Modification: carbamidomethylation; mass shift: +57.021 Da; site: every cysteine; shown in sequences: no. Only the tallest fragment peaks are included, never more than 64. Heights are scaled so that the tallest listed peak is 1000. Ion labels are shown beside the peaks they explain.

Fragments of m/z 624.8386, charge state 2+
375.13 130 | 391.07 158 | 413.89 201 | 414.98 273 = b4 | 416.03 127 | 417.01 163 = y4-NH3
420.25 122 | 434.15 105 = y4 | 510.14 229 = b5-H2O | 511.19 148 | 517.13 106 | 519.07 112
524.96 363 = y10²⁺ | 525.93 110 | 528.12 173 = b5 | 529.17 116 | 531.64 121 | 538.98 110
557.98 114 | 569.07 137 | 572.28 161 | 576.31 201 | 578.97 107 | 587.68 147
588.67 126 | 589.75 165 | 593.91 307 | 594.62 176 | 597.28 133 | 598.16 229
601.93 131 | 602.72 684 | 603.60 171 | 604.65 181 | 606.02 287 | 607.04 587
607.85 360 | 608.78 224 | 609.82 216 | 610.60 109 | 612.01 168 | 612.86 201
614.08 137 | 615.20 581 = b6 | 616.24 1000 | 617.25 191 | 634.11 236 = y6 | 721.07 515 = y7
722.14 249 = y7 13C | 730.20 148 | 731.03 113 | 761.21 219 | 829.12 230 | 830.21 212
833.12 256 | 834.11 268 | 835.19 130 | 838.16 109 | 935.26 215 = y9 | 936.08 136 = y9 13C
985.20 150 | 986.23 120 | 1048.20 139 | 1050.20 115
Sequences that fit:
  SLITISAEADTK | 0.99
Mods: none
Formula: C53H93N13O21
Observed mass: 1247.663 Da

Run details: Untargeted LC-MS runs of samples labelled Opuntia (prickly pear cactus), in two groups coded E and EndoR that were acquired on different occasions. The digestion used trypsin. Fragmentation | CID. MS2 resolution: low (0.5 m/z tolerance).